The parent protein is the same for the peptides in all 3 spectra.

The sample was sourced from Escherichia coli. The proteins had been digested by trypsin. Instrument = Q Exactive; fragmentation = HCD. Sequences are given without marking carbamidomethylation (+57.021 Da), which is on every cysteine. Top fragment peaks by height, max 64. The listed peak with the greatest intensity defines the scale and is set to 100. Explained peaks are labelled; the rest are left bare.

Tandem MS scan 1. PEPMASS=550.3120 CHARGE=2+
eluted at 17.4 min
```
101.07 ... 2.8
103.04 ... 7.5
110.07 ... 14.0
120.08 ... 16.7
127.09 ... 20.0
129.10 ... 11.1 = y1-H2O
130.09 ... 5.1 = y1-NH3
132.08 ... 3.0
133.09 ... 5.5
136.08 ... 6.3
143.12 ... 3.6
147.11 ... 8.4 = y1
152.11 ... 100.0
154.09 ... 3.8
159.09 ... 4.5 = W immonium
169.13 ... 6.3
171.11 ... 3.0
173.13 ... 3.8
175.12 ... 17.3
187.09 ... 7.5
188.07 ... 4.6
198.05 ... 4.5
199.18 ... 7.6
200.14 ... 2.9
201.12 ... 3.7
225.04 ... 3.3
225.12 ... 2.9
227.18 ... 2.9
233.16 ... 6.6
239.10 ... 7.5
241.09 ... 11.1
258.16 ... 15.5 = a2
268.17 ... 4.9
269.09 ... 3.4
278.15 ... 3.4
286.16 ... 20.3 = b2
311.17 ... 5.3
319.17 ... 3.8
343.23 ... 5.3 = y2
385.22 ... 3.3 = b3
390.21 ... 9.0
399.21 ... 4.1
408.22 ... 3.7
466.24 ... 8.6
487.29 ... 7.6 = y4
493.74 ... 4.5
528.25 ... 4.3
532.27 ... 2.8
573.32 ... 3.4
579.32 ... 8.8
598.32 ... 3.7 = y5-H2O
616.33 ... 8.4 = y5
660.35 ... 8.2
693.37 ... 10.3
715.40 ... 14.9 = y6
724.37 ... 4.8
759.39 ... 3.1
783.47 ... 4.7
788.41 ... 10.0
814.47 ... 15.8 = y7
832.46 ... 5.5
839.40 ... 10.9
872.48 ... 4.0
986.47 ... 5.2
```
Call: VWVVEGSK[Crotonyl]K [very high, 99%]

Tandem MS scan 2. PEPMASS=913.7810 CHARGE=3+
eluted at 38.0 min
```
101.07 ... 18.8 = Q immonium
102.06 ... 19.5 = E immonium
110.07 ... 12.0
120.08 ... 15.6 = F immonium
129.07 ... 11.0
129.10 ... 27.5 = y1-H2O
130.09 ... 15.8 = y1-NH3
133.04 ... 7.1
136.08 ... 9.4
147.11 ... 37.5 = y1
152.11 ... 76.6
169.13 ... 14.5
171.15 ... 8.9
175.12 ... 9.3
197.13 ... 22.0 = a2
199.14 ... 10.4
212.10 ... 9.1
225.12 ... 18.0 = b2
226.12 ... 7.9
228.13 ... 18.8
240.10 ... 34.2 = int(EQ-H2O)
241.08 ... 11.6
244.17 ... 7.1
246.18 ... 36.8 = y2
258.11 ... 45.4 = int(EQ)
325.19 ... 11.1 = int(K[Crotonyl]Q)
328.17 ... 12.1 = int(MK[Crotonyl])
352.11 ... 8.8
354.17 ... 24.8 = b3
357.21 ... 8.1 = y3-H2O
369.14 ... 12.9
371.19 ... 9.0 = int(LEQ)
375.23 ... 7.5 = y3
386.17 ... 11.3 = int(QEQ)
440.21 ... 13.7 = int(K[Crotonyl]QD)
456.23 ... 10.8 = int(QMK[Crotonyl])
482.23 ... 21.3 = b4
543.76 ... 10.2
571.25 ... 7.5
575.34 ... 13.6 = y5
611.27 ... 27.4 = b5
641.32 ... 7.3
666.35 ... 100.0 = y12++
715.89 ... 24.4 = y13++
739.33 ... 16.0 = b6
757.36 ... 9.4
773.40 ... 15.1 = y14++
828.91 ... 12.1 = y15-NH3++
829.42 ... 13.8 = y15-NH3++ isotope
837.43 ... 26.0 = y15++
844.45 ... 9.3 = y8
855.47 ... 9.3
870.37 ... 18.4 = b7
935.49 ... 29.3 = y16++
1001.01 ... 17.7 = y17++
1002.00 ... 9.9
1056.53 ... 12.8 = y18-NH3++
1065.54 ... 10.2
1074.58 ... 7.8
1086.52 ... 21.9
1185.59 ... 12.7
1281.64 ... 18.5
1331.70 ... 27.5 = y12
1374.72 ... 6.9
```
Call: [Gln->pyro-Glu]-QLEQEQMK[Crotonyl]QDVPSFRPGDTVEVK [very high, 99%]

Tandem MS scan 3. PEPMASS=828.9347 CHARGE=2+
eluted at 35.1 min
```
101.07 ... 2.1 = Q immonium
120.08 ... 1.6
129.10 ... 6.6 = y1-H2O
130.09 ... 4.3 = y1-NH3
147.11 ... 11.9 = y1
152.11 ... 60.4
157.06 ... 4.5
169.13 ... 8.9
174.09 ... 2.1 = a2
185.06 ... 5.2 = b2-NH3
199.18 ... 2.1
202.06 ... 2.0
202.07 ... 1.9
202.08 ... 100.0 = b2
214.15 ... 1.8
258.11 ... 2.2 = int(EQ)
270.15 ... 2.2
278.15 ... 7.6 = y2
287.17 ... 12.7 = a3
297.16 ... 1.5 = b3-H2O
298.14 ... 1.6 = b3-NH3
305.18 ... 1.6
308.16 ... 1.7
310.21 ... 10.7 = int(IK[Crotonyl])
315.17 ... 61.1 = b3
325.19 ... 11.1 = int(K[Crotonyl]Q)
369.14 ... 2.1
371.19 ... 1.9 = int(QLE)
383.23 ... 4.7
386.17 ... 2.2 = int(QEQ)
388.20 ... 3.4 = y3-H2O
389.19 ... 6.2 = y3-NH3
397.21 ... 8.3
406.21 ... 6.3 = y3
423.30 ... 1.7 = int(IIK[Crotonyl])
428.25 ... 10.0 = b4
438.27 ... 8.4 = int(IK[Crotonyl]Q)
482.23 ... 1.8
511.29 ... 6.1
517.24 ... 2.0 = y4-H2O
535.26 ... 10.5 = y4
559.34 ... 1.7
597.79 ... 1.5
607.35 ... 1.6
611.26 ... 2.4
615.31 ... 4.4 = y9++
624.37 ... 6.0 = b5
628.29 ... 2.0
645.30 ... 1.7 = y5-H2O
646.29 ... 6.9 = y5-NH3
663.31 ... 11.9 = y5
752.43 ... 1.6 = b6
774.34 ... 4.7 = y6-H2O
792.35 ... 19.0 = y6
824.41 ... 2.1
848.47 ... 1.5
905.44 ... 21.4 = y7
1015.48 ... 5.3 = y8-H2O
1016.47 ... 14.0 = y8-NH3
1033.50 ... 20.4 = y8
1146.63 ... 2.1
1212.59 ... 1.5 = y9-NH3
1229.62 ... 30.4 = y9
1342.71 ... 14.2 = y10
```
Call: SNIIK[Crotonyl]QLEQEQMK [very high, 99%]

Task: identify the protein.
Large ribosomal subunit protein bL19 (rplS, P0A7K8).

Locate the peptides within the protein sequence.
SNIIKQLEQEQMK (2-14), QLEQEQMKQDVPSFRPGDTVEVK (7-29), VWVVEGSKK (30-38).

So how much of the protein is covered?
Covered: 37 of 115 residues = 32%.